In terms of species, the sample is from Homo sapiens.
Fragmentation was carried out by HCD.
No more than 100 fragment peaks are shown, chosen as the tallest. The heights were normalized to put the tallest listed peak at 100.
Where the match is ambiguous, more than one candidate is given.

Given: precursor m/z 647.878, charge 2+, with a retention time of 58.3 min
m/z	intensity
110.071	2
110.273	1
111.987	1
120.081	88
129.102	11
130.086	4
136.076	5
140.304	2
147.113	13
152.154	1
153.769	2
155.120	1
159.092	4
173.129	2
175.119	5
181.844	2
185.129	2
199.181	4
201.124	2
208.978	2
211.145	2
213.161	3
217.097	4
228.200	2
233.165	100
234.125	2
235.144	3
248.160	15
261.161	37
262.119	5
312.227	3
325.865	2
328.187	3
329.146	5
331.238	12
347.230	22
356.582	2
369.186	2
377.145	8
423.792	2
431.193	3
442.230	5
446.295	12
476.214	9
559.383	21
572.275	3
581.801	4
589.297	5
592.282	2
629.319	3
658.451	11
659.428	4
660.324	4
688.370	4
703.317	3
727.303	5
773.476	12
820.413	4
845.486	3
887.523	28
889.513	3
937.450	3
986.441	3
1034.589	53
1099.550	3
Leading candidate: FLFNDVLVVTK
How sure: 99%
Backbone bonds with an ion: 9 of 10; Protein match: Rho guanine nucleotide exchange factor 16 (ARHGEF16, Q5VV41); Position in protein: 529-539; Neutral mass: 1293.741 Da
Peak assignments:
| m/z | ion |
|---|---|
| 120.081 | F immonium |
| 129.102 | y1-H2O |
| 130.086 | y1-NH3 |
| 147.113 | y1 |
| 173.129 | int. VT-CO |
| 201.124 | int. VT |
| 213.161 | int. VL |
| 233.165 | a2 |
| 234.125 | int. FN-CO |
| 248.160 | y2 |
| 261.161 | b2 |
| 262.119 | int. FN |
| 312.227 | int. VLV |
| 328.187 | int. DVL |
| 329.146 | int. NDV |
| 347.230 | y3 |
| 377.145 | int. FND |
| 442.230 | int. NDVL |
| 446.295 | y4 |
| 476.214 | int. FNDV |
| 559.383 | y5 |
| 658.451 | y6 |
| 773.476 | y7 |
| 887.523 | y8 |
| 1034.589 | y9 |